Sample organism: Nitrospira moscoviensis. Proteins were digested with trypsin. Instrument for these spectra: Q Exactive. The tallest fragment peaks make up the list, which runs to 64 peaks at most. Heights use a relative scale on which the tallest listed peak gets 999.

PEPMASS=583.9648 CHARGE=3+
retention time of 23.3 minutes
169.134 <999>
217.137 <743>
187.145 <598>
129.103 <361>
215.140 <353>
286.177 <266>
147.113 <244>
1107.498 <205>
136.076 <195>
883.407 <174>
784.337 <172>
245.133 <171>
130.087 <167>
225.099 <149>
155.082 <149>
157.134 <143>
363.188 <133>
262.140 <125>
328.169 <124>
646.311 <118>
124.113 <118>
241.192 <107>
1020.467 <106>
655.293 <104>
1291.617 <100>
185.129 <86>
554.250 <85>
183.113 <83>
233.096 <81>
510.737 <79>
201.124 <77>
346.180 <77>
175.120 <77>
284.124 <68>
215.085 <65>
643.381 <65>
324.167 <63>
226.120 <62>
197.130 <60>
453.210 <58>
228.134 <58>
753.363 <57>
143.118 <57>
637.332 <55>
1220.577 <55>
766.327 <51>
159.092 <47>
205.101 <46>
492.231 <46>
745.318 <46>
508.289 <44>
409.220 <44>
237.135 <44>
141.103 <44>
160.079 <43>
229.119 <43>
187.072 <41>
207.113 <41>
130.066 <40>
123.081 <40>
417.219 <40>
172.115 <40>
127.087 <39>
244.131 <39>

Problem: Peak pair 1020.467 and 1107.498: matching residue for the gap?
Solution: A residue mass of 87.032, that of serine (S), matches the observed gap of 87.031.

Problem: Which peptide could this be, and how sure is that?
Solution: IMTIAISHVEYETDK
Match confidence: confident, 99%

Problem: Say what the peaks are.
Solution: 217.137 is a2; 187.145 is TI-CO internal; 129.103 is y1-H2O; 215.140 is TI internal; 286.177 is TIA internal; 147.113 is y1; 1107.498 is y9; 136.076 is Y immonium; 883.407 is y7; 784.337 is y6; 245.133 is b2; 130.087 is y1-NH3; 225.099 is SH internal; 157.134 is IA-CO internal; 363.188 is y3; 262.140 is y2; 328.169 is b3-H2O; 646.311 is y11²⁺; 1020.467 is y8; 655.293 is y5; 1291.617 is y11; 185.129 is IA internal; 554.250 is y9²⁺; 183.113 is IS-H2O internal; 233.096 is MT internal; 510.737 is y8²⁺; 201.124 is IS internal; 346.180 is b3; 215.085 is MT-H2O internal; 643.381 is b6; 324.167 is SHV internal; 197.130 is TI-H2O internal; 453.210 is SHVE internal; 1220.577 is y10; 766.327 is y6-H2O; 205.101 is MT-CO internal; 492.231 is y4; 409.220 is AISH internal; 237.135 is HV internal; 229.119 is VE internal; 417.219 is MTIA internal; 244.131 is y2-H2O

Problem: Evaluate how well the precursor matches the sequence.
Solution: That is an error of +4.0 ppm, since the calculated m/z is 583.9624.